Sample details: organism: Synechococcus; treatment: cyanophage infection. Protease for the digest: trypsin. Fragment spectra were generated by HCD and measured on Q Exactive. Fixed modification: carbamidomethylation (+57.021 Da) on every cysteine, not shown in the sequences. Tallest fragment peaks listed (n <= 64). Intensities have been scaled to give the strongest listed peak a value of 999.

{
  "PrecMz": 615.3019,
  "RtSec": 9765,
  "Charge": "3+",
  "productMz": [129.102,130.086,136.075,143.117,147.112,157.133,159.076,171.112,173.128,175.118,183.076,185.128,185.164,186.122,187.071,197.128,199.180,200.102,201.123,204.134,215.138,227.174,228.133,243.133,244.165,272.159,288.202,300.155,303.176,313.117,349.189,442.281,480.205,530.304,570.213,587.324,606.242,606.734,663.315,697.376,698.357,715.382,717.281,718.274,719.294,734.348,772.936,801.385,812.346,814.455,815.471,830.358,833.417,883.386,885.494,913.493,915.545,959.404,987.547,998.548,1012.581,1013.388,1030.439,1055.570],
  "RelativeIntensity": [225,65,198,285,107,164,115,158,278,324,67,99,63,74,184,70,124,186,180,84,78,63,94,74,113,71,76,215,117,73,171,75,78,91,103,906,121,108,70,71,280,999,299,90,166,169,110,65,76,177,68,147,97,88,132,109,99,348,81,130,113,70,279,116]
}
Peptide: FPS[Formyl]QNDLEAVQGNIQR 55%; [Formyl]-FPSQNDLEAVQGNIQR 30%; none of these 15%
Too few site-determining ions to place the modification firmly.
Peak assignments (top candidate):
internal AV-CO	143.117
internal AV	171.112
y1	175.118
internal LE-CO	215.138
internal VQ	228.133
internal LE	243.133
internal EAV	300.155
y2	303.176
y4	530.304
internal PS[Formyl]QND	570.213
y5	587.324
y6-NH3	698.357
y6	715.382
b6	717.281
b7-H2O	812.346
y7	814.455
b7	830.358
y8	885.494
b8	959.404
b9	1030.439